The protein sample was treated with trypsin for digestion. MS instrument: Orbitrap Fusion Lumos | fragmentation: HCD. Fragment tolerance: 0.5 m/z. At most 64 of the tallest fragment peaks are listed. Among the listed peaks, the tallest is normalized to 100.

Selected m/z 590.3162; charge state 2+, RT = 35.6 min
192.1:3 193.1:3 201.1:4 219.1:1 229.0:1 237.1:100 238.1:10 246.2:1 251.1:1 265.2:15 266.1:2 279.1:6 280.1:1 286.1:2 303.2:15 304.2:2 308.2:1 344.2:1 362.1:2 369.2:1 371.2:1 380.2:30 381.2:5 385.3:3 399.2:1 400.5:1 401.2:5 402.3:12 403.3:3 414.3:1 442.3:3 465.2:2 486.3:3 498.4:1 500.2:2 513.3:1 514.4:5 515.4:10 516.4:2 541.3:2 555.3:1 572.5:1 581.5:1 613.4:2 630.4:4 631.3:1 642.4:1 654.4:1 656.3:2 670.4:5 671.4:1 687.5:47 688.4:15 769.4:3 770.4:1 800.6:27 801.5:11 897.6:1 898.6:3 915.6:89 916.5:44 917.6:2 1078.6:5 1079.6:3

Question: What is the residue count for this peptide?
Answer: It contains 11 residues.

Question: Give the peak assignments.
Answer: 303.2 [y3]; 402.3 [y4]; 515.4 [y5]; 630.4 [y6]; 687.5 [y7]; 800.6 [y8]; 915.6 [y9]; 1078.6 [y10]; 265.2 [b2]; 380.2 [b3]; 385.3 [y4-NH3]; 613.4 [y6-NH3]; 670.4 [y7-NH3]; 898.6 [y9-NH3]; 362.1 [b3-H2O]; 237.1 [a2]; 465.2 [a4]; 381.2 [b3 isotope]; 403.3 [y4 isotope]; 516.4 [y5 isotope]; 631.3 [y6 isotope]; 671.4 [y7-NH3 isotope]; 688.4 [y7 isotope]; 801.5 [y8 isotope]; 916.5 [y9 isotope]; 1079.6 [y10 isotope]

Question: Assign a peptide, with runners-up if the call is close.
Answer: TYDIGDIVGVK
Confidence: confident, 99%

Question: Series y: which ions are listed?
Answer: y3, y4, y5, y6, y7, y8, y9 and y10.

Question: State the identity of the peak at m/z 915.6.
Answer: m/z 915.6 is due to y9, that is, the last 9 residues (DIGDIVGVK), charge 1+.